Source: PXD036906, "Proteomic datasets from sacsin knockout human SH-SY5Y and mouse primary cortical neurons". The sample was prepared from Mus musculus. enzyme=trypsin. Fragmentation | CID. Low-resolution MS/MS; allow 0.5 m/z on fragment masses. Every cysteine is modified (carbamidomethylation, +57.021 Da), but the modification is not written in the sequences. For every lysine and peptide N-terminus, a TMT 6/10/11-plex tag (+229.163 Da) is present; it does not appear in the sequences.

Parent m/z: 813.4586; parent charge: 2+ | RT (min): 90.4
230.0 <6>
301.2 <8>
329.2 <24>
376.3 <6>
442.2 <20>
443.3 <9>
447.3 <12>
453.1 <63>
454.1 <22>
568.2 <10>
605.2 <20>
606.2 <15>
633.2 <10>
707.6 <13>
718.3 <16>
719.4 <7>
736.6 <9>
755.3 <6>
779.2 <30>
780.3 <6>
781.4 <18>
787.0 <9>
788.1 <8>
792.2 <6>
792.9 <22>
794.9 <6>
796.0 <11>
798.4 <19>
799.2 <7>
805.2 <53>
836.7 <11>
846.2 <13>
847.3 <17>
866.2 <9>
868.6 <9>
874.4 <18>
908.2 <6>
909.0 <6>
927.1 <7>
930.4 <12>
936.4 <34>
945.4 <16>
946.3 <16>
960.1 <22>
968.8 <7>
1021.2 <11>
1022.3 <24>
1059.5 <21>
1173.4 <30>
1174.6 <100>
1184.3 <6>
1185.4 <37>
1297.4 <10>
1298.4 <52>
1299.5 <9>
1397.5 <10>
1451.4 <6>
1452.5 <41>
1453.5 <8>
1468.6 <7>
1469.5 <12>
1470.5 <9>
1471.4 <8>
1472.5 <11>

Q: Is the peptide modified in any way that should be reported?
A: No, none.

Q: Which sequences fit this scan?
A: VLYLQVLDYDR
Match probability: 0.99

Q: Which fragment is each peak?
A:
- y3, 453.1
- y4, 568.2
- y7, 908.2
- y8, 1021.2
- y9, 1184.3
- y10, 1297.4
- b2, 442.2
- b3, 605.2
- b4, 718.3
- b6, 945.4
- b8, 1173.4
- a1, 301.2
- precursor-NH3 2+, 805.2
- y3 iso1, 454.1
- b4 iso1, 719.4

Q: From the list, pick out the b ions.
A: b2, b3, b4, b6 and b8.

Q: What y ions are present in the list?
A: y3, y4, y7, y8, y9 and y10.

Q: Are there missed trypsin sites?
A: None were missed.